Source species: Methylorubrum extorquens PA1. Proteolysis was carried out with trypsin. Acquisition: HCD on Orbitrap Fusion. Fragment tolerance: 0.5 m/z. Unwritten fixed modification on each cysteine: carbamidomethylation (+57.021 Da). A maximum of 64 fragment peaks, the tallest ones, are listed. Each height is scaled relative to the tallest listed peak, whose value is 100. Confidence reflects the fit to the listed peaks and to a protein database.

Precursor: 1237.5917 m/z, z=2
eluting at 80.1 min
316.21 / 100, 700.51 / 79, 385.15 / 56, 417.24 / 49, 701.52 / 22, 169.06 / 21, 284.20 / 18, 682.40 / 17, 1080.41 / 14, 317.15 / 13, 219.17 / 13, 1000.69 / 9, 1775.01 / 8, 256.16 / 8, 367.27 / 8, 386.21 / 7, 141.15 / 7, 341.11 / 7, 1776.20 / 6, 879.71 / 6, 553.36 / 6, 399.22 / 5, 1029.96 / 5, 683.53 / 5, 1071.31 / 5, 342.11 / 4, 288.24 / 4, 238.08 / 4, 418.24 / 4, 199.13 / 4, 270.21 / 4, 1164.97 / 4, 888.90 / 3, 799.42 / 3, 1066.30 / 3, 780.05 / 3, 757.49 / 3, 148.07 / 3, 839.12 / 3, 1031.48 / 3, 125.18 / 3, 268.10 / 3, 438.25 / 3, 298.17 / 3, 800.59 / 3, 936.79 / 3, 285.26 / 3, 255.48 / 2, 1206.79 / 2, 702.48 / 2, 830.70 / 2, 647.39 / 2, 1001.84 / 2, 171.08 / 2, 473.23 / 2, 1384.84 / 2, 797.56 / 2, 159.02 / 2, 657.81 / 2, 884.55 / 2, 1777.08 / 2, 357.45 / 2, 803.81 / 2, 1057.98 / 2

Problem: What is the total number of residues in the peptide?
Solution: The peptide is 23 residues long.

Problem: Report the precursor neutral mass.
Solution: That works out to 2473.169 Da: (m/z − 1.00728) × 2.

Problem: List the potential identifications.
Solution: GSQLSWGQRPAATGDYVPWTPAE
Reliability: 99%

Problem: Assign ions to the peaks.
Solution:
148.07 → y1
159.02 → imm(W)
219.17 → y2
256.16 → b3-NH3
298.17 → y3-H2O
316.21 → y3
399.22 → y4-H2O
417.24 → y4
418.24 → y4 13C
473.23 → b5
682.40 → y6-H2O
683.53 → y6-H2O 13C
700.51 → y6
701.52 → y6 13C
799.42 → y7
1000.69 → b9
1001.84 → b9 13C
1080.41 → b10-NH3 or b20++
1775.01 → b17
1776.20 → b17 13C